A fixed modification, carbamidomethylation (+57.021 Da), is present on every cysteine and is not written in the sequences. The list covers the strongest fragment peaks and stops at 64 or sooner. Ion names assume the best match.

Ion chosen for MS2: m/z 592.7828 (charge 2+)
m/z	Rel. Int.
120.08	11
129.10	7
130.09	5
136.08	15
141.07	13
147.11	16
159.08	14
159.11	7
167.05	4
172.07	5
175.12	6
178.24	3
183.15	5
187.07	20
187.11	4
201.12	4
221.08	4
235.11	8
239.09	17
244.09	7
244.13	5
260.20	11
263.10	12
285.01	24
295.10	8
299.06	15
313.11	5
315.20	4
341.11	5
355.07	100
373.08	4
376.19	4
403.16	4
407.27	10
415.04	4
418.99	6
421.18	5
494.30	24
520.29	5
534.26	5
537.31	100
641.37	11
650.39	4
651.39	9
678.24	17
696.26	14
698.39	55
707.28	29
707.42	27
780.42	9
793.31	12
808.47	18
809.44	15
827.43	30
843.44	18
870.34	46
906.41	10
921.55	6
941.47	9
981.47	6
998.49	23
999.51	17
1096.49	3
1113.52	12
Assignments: y1 +K 147.11, y2 +L 260.20, y3 +F 407.27, y4 +S 494.30, y5 +F 641.37, y6 +G 698.39, y7 +E 827.43, y8 +N 941.47, y9 +G 998.49, y10 +D 1113.52, b2 +AD 187.07, b3 +G 244.09, y1-H2O 129.10, y1-NH3 130.09, y9-NH3 981.47, y10-NH3 1096.49, b4-NH3 341.11, a2 159.08, imm F 120.08
Peptide: ADGNEGFSFLK (99%)
Modifications: none | Share of listed intensity explained: 30% | Backbone bonds with an ion: 10 of 10 | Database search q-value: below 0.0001 | Organism: Trichoplusia ni | Order not fixed by the main ion series: none

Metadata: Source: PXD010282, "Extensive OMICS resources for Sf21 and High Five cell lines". Species listed for the study: Spodoptera frugiperda and Trichoplusia ni. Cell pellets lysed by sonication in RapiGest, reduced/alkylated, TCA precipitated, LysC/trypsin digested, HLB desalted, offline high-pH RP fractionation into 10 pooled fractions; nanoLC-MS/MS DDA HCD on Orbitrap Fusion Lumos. The peptides result from digestion with trypsin. Fragment m/z values are singly charged equivalents where a charge could be assigned, and as recorded otherwise.